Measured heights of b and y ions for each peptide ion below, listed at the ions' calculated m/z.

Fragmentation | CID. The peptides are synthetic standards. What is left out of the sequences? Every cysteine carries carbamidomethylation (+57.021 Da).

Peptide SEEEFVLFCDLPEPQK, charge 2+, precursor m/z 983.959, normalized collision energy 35
346.124 2 b3
372.224 37 y3
475.167 3 b4
501.267 2 y4
567.268 1 y9(2+)
598.320 100 y5
622.235 6 b5
673.345 1 y11(2+)
711.404 19 y6
721.304 26 b6
746.879 1 y12(2+)
826.430 18 y7
834.388 31 b7
875.921 7 y14(2+)
940.443 1 y15(2+)
1133.530 64 y9
1141.487 11 b9
1246.614 67 y10
1256.514 13 b10
1345.682 17 y11
1369.598 78 b11
1466.651 3 b12
1492.750 7 y12
1595.693 42 b13
1621.793 1 y13
1692.746 1 b14
1750.836 1 y14
1820.805 8 b15

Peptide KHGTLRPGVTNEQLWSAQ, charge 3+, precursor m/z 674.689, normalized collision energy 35
218.114 2 y2
266.161 1 b2
269.161 1 b5(2+)
305.146 5 y3
323.183 1 b3
347.211 1 b6(2+)
424.230 1 b4
424.248 1 b8(2+)
473.783 1 b9(2+)
491.225 6 y4
524.307 1 b10(2+)
537.314 1 b5
581.328 1 b11(2+)
604.309 2 y5
645.849 3 b12(2+)
693.415 1 b6
709.879 8 b13(2+)
732.367 1 y6
743.376 1 y13(2+)
766.421 33 b14(2+)
790.468 1 b7
847.490 1 b8
850.442 2 y15(2+)
859.460 70 b15(2+)
861.410 6 y7
878.952 2 y16(2+)
902.976 32 b16(2+)
938.495 100 b17(2+)
946.558 1 b9
947.482 4 y17(2+)
975.453 1 y8
1047.606 1 b10
1076.501 1 y9
1161.649 1 b11
1175.569 1 y10
1232.591 1 y11
1290.691 1 b12
1329.643 1 y12
1418.750 1 b13
1699.876 1 y15

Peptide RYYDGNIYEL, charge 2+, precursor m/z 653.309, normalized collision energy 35
261.145 11 y2
320.172 1 b2
328.145 6 b5(2+)
385.167 9 b6(2+)
424.208 27 y3
441.709 4 b7(2+)
483.235 5 b3
523.241 23 b8(2+)
537.292 6 y4
587.762 100 b9(2+)
598.262 5 b4
708.356 1 y6
769.326 10 b6
823.383 2 y7
882.410 83 b7
986.447 1 y8
1045.474 50 b8
1174.516 14 b9

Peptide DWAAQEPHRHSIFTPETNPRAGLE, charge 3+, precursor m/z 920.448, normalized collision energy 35
261.145 1 y2
273.156 1 y5(2+)
302.114 3 b2
318.166 1 y3
373.151 5 b3
389.203 1 y4
429.227 1 y8(2+)
444.188 3 b4
493.749 1 y9(2+)
542.275 6 y10(2+)
545.304 1 y5
546.255 2 b9(2+)
572.246 2 b5
592.799 2 y11(2+)
614.784 7 b10(2+)
642.357 11 y6
658.300 15 b11(2+)
666.333 1 y12(2+)
701.289 18 b6
714.842 20 b12(2+)
756.400 5 y7
788.376 25 b13(2+)
798.342 1 b7
834.921 6 y15(2+)
838.900 18 b14(2+)
857.448 15 y8
887.426 3 b15(2+)
912.971 2 y16(2+)
935.401 3 b8
951.948 7 b16(2+)
981.501 3 y17(2+)
986.490 5 y9
1002.472 2 b17(2+)
1030.027 65 y18(2+)
1059.493 11 b18(2+)
1083.543 100 y10
1091.502 10 b9
1094.548 18 y19(2+)
1108.019 1 b19(2+)
1158.578 10 y20(2+)
1184.591 28 y11
1194.096 17 y21(2+)
1221.589 2 b21(2+)
1228.561 4 b10
1229.615 13 y22(2+)
1250.099 1 b22(2+)
1306.641 2 b23(2+)
1315.593 1 b11
1322.654 1 y23(2+)
1331.659 30 y12
1428.677 2 b12
1444.743 6 y13
1531.775 3 y14
1575.745 1 b13
1668.834 1 y15
1676.793 1 b14
1824.935 1 y16

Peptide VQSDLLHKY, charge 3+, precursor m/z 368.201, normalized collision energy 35
182.081 4 y1
224.121 2 y3(2+)
228.134 12 b2
280.663 1 y4(2+)
310.176 3 y2
315.166 1 b3
337.205 17 y5(2+)
394.719 1 y6(2+)
397.214 1 b7(2+)
430.193 4 b4
438.235 100 y7(2+)
447.235 9 y3
461.261 1 b8(2+)
502.264 21 y8(2+)
543.277 3 b5
560.319 2 y4
656.361 1 b6
673.403 1 y5
788.430 1 y6
793.420 1 b7
875.462 1 y7

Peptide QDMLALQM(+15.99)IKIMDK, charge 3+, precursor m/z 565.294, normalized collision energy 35
197.094 1 y3(2+)
244.093 1 b2
262.140 2 y2
317.683 1 y5(2+)
374.225 7 y6(2+)
375.133 3 b3
393.180 1 y3
488.217 7 b4
506.264 4 y4
511.772 7 y8(2+)
559.254 100 b5
568.314 1 y9(2+)
603.833 26 y10(2+)
634.359 2 y5
651.351 4 b11(2+)
660.375 11 y11(2+)
672.339 2 b6
716.872 42 b12(2+)
725.895 12 y12(2+)
747.443 2 y6
774.385 7 b13(2+)
783.409 4 y13(2+)
800.397 2 b7
894.479 2 y7
947.432 2 b8
1022.537 1 y8
1060.517 1 b9
1188.612 1 b10

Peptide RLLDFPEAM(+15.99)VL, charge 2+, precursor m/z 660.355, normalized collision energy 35
231.170 18 y2
270.192 1 b2
378.206 9 y3
383.277 9 b3
436.237 1 b7(2+)
449.243 4 y4
471.756 5 b8(2+)
498.303 18 b4
545.273 74 b9(2+)
578.285 2 y5
594.808 100 b10(2+)
645.372 57 b5
675.338 49 y6
742.425 3 b6
822.407 12 y7
871.467 11 b7
937.434 4 y8
942.504 11 b8
1050.518 1 y9
1089.540 42 b9
1163.602 1 y10
1188.608 3 b10